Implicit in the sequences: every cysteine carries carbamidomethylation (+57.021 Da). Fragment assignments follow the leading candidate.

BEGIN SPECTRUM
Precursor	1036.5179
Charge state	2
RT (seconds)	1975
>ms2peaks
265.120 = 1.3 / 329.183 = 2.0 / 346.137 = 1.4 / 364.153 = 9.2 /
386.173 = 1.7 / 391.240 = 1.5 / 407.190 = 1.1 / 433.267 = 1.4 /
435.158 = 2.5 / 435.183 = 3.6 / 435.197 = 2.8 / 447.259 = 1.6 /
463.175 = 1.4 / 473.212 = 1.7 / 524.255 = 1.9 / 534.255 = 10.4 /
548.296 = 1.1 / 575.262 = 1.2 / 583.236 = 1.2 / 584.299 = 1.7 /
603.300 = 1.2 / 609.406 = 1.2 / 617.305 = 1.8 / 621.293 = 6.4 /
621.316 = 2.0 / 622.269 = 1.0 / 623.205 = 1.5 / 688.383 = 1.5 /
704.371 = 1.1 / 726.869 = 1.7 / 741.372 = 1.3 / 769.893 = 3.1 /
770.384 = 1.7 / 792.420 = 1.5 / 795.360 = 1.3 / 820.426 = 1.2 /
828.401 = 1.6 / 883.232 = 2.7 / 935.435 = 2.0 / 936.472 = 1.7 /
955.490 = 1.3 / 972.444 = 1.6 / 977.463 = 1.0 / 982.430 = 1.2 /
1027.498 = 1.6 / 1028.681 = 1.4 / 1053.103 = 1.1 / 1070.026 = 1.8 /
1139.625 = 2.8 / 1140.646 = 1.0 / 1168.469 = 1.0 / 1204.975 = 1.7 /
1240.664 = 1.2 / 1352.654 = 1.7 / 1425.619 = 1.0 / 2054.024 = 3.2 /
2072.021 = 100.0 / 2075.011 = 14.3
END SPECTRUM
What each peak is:
447.26  y4
548.30  y5
769.89  y15(2+)
936.47  y18(2+)
364.15  b3
435.18  b4
534.26  b5
621.29  b6
1352.65  b13
346.14  b3-18
1027.50  p-18(2+)
2072.02  p
Interpretation: AEYAVSPDTAIYATATGN(+0.98)KK - 40% / anything else - 60%

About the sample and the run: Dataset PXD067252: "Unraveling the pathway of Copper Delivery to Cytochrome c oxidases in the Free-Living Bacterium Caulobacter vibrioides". The sample analysed here came from Caulobacter vibrioides NA1000. Recorded for this sample: strain: NA1000; material: whole cells. The digesting enzyme was trypsin. These spectra were measured on timsTOF Pro.